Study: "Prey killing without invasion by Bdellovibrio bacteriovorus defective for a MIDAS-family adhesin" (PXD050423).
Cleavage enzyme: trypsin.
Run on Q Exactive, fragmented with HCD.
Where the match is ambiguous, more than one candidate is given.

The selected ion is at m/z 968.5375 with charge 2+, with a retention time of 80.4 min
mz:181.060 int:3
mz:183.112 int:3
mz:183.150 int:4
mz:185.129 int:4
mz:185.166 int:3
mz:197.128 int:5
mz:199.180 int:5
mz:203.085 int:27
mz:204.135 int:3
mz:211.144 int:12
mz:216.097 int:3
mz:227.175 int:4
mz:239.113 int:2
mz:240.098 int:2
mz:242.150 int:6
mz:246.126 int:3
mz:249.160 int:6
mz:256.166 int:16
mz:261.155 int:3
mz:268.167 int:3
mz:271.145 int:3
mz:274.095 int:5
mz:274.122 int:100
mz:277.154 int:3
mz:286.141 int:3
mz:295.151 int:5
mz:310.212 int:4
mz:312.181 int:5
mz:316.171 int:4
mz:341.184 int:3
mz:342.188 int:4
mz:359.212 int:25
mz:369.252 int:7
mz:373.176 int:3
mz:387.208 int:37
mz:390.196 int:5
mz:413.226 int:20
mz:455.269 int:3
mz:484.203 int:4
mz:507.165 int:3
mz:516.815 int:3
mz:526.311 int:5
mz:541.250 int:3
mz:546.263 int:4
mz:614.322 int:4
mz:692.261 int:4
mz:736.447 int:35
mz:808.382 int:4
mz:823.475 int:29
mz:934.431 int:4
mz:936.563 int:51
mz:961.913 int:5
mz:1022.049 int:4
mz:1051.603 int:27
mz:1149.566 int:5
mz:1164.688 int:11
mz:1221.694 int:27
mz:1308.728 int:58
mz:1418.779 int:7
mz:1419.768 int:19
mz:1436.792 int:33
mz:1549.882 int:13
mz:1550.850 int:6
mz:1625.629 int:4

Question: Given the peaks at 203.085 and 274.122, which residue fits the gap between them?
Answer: The gap comes to 71.037. The residue that fits is alanine (A), residue mass 71.037.

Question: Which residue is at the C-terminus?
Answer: Arginine, symbol R.

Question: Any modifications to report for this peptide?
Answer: No, none.

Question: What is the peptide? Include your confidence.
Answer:
* MAALIQSGLDLSPIITHR [99%]

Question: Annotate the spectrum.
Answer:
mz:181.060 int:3 [?]
mz:183.112 int:3 [?]
mz:183.150 int:4 [int PI-CO]
mz:185.129 int:4 [int AL]
mz:185.166 int:3 [?]
mz:197.128 int:5 [?]
mz:199.180 int:5 [int LI-CO]
mz:203.085 int:27 [b2+]
mz:204.135 int:3 [?]
mz:211.144 int:12 [int PI]
mz:216.097 int:3 [int QS]
mz:227.175 int:4 [int LI]
mz:239.113 int:2 [int TH]
mz:240.098 int:2 [?]
mz:242.150 int:6 [int IQ]
mz:246.126 int:3 [a3+]
mz:249.160 int:6 [?]
mz:256.166 int:16 [int AAL]
mz:261.155 int:3 [?]
mz:268.167 int:3 [?]
mz:271.145 int:3 [?]
mz:274.095 int:5 [?]
mz:274.122 int:100 [b3+]
mz:277.154 int:3 [?]
mz:286.141 int:3 [int GLD]
mz:295.151 int:5 [y2-NH3+]
mz:310.212 int:4 [?]
mz:312.181 int:5 [y2+]
mz:316.171 int:4 [?]
mz:341.184 int:3 [?]
mz:342.188 int:4 [?]
mz:359.212 int:25 [a4+]
mz:369.252 int:7 [int AALI]
mz:373.176 int:3 [?]
mz:387.208 int:37 [b4+]
mz:390.196 int:5 [?]
mz:413.226 int:20 [y3+]
mz:455.269 int:3 [?]
mz:484.203 int:4 [?]
mz:507.165 int:3 [?]
mz:516.815 int:3 [?]
mz:526.311 int:5 [y4+]
mz:541.250 int:3 [?]
mz:546.263 int:4 [?]
mz:614.322 int:4 [?]
mz:692.261 int:4 [?]
mz:736.447 int:35 [y6+]
mz:808.382 int:4 [?]
mz:823.475 int:29 [y7+]
mz:934.431 int:4 [?]
mz:936.563 int:51 [y8+]
mz:961.913 int:5 [?]
mz:1022.049 int:4 [?]
mz:1051.603 int:27 [y9+]
mz:1149.566 int:5 [?]
mz:1164.688 int:11 [y10+]
mz:1221.694 int:27 [y11+]
mz:1308.728 int:58 [y12+]
mz:1418.779 int:7 [y13-H2O+]
mz:1419.768 int:19 [y13-NH3+]
mz:1436.792 int:33 [y13+]
mz:1549.882 int:13 [y14+]
mz:1550.850 int:6 [?]
mz:1625.629 int:4 [?]